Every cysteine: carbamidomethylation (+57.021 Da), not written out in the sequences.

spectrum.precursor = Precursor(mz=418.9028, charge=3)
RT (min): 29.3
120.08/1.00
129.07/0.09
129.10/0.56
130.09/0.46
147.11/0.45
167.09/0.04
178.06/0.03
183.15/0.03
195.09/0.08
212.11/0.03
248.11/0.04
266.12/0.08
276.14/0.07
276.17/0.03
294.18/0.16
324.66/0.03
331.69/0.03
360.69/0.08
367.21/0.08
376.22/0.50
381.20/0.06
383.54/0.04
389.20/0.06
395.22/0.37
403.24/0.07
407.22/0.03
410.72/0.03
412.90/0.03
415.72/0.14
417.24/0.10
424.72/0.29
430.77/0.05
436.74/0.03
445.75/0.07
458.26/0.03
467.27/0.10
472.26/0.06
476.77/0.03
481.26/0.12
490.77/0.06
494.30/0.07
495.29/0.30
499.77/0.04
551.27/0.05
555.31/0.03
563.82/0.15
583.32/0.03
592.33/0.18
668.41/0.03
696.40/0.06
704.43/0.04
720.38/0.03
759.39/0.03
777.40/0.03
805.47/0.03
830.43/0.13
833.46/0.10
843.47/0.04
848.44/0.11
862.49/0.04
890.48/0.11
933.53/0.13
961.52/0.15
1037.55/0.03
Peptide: AGHERPISLFK - 0.99
Formula: C57H91N17O15 | Theoretical neutral mass: 1253.6881 Da | Error: -1.2 ppm | Matched intensity: 80% | Cleavages seen: 10 of 10 | Observed mass: 1253.687 Da | Order not fixed by the main ion series: none
Ions assigned: Imm-F (120.08), b2 (129.07), y1-H2O (129.10), y1-NH3 (130.09), y1 (147.11), GH-CO internal (167.09), GH internal (195.09), b3-H2O (248.11), b3 (266.12), b5^2+ (276.14), y2-H2O (276.17), y2 (294.18), b6^2+ (324.66), y9^3+ (376.22), b7^2+ (381.20), y10^3+ (395.22), precursor-H2O^3+ (412.90), b8-H2O^2+ (415.72), b8^2+ (424.72), y7^2+ (430.77), b9-H2O^2+ (472.26), b9^2+ (481.26), y4 (494.30), y8^2+ (495.29), b5 (551.27), y9-NH3^2+ (555.31), y9^2+ (563.82), y10-H2O^2+ (583.32), y10^2+ (592.33), y6 (704.43), b8-H2O (830.43), b8 (848.44), a9 (933.53), b9 (961.52)

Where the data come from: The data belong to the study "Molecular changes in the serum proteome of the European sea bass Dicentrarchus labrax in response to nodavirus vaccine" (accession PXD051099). Species sampled: Dicentrarchus labrax. Experimental condition: material: blood serum. The proteins had been digested by trypsin. Data were collected on Orbitrap Exploris 480.